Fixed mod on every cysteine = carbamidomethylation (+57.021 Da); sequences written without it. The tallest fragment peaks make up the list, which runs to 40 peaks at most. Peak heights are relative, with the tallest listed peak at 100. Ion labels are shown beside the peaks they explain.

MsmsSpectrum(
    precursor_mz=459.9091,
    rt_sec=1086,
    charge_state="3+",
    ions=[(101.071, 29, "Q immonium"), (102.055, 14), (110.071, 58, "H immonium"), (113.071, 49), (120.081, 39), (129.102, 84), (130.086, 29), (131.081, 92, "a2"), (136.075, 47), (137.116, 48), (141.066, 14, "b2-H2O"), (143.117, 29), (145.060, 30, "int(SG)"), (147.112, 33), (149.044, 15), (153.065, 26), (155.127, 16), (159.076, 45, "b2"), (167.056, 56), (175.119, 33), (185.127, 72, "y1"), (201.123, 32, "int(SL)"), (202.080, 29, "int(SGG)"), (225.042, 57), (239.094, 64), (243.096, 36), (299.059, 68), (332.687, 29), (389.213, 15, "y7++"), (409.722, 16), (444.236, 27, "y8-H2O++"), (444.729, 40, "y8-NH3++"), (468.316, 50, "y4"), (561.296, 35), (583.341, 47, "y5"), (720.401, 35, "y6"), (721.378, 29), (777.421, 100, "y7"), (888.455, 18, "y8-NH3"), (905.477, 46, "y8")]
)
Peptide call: ASGGSLQGHDAVLR(+10) (confident, 99%)
Modified residues: a heavy SILAC label on R14; Chemical formula: C50[13C]6H94N16[15N]4O20; Calculated monoisotopic mass: 1376.7036 Da; Bond coverage: 7 of 13; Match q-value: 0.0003; Taxon: Homo sapiens

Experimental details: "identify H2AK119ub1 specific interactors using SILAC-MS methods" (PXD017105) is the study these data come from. The sample analysed here came from Homo sapiens. Conditions of this sample: strain: HEK293T; material: nuclear extract pull-down; extract: mononucleosome pull-down, in-gel digest; bait: H2AK119ub1 mononucleosome and unmodified H2A mononucleosome mixed. Enzymatic digestion was performed using trypsin. Spectra from Q Exactive, fragmentation method HCD.